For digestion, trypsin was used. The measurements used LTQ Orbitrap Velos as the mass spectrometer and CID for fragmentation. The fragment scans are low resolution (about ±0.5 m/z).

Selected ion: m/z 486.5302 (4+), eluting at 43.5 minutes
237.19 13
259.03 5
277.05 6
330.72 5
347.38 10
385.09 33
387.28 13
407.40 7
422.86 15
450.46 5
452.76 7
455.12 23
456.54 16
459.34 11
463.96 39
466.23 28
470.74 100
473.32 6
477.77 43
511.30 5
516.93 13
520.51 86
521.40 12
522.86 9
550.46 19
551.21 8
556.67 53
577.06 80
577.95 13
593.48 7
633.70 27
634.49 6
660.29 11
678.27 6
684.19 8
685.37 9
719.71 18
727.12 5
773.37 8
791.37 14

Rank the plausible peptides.
M(ox)ETQATLILIKPDGLKR
Probability: 0.99

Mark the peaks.
473.32 [y4], 237.19 [y4 2+], 685.37 [y6], 407.40 [y7 2+], 463.96 [y8 2+], 520.51 [y9 2+], 347.38 [y9 3+], 385.09 [y10 3+], 633.70 [y11 2+], 422.86 [y11 3+], 684.19 [y12 2+], 456.54 [y12 3+], 719.71 [y13 2+], 522.86 [y14 3+], 277.05 [b2], 678.27 [b6], 791.37 [b7], 452.76 [b8 2+], 511.30 [y9-H2O 2+], 259.03 [b2-H2O], 660.29 [b6-H2O], 773.37 [b7-H2O], 556.67 [y15 3+ or b10-H2O 2+], 577.06 [y10 2+ or b5]

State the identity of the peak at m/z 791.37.
Ion: b7. m/z: 791.37. Corresponds to the first 7 residues (METQATL), charge 1+.

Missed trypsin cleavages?
1, on the C-terminal side of K16.

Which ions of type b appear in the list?
b2, b6, b7 and b8.

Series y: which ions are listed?
y4, y6, y7, y8, y9, y10, y11, y12, y13 and y14.